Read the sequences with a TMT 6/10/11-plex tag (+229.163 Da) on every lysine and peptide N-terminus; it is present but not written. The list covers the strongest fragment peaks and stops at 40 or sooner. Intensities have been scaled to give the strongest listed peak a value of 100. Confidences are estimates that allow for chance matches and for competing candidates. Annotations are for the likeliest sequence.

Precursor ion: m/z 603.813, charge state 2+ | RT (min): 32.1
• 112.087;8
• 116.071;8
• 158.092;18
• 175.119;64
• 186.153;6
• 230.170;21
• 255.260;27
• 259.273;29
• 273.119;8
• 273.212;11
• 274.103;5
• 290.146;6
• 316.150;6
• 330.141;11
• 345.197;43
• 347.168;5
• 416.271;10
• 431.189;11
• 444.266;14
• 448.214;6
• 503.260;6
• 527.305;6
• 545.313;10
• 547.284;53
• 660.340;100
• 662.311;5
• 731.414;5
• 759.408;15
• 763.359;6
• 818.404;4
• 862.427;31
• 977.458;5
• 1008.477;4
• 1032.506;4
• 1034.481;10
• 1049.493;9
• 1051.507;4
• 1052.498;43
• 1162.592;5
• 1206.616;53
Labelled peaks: y1 +R (175.119); y2 +D (290.146); y3 +G (347.168); y4 +T (448.214); y5 +V (547.284); y6 +D (662.311); y7 +T (763.359); y8 +V (862.427); b1 +D (345.197); b2 +V (444.266); b3 +T (545.313); b4 +D (660.340); b5 +V (759.408); b8 +TGD (1032.506); y1-NH3 (158.092); y2-NH3 (273.119); y3-NH3 (330.141); y4-NH3 (431.189); b3-H2O (527.305); a2 (416.271); a5 (731.414); p (1206.616); int. TGD (274.103); int. VTD (316.150); immonium R-NH3 (112.087); intact tag (230.170)
Shortlist:
* DVTDVTGDR (99%)
Chemical formula: C46[13C]4H84N13[15N]O20
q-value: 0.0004
From protein: SMP domain-containing protein (KIW84_065611, A0A9D4WDI4)
Measured neutral mass: 1205.611 Da
Residues the ladder does not order: none

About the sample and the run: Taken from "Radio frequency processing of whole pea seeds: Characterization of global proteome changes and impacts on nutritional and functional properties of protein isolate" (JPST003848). The sample comes from Lathyrus oleraceus subsp. oleraceus. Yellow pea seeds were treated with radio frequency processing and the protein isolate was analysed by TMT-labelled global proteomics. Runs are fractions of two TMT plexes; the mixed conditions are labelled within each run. Experimental condition: material: seed protein isolate. Peptides were produced with trypsin as the protease. The data come from Q Exactive.